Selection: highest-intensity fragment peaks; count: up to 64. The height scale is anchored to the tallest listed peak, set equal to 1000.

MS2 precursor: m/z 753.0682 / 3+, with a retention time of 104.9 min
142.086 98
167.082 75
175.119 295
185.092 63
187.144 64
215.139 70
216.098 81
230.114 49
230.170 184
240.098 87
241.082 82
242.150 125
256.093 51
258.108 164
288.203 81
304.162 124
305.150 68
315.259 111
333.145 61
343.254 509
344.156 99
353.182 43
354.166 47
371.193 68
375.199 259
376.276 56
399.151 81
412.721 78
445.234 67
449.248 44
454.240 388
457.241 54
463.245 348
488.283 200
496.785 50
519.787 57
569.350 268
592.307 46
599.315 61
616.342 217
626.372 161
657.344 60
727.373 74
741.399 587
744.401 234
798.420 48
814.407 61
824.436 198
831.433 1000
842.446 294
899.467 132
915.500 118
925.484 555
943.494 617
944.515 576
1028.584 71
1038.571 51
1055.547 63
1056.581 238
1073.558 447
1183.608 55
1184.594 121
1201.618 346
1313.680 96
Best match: [+229.1629]-LPEGDTTLQEISQQLAER
Assignment confidence: firm
Lower-ranked matches: nothing close
Modified residues: a TMT 6/10/11-plex tag on the N-terminus; Monoisotopic mass: 2256.1800 Da; Bonds covered: 16 of 17; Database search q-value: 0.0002; Taxon: Drosophila melanogaster; Observed mass: 2256.183 Da
Assigned peaks:
142.086 98 ?
167.082 75 ?
175.119 295 y1
185.092 63 ?
187.144 64 TL-CO internal
215.139 70 TL internal
216.098 81 SQ internal
230.114 49 QE-CO internal
230.170 184 intact tag
240.098 87 QE-H2O internal
241.082 82 ?
242.150 125 LQ internal
256.093 51 ?
258.108 164 QE internal
288.203 81 ?
304.162 124 y2
305.150 68 ?
315.259 111 a1
333.145 61 ?
343.254 509 b1
344.156 99 SQQ internal
353.182 43 LQE-H2O internal
354.166 47 ?
371.193 68 LQE internal
375.199 259 y3
376.276 56 ?
399.151 81 PEGD internal
412.721 78 ?
445.234 67 ?
449.248 44 ?
454.240 388 ?
457.241 54 ISQQ internal
463.245 348 ?
488.283 200 y4
496.785 50 ?
519.787 57 ?
569.350 268 b3
592.307 46 y10-H2O²⁺
599.315 61 y5-NH3
616.342 217 y5
626.372 161 b4
657.344 60 ?
727.373 74 y6-NH3
741.399 587 b5
744.401 234 y6
798.420 48 ?
814.407 61 y7-NH3
824.436 198 b6-H2O
831.433 1000 y7
842.446 294 b6
899.467 132 ?
915.500 118 a7
925.484 555 b7-H2O
943.494 617 b7
944.515 576 y8
1028.584 71 a8
1038.571 51 b8-H2O
1055.547 63 y9-H2O
1056.581 238 b8
1073.558 447 y9
1183.608 55 y10-H2O
1184.594 121 y10-NH3
1201.618 346 y10
1313.680 96 b10

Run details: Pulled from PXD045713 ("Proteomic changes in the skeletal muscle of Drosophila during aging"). The sample analysed here came from Drosophila melanogaster. Conditions of this sample: run type: fraction series; strain: w1118; material: thorax (skeletal muscle), male; mixed conditions: age 1 week and 8 weeks; fraction: 14. Protease used: trypsin. Fragmentation: HCD; instrument: Orbitrap Fusion.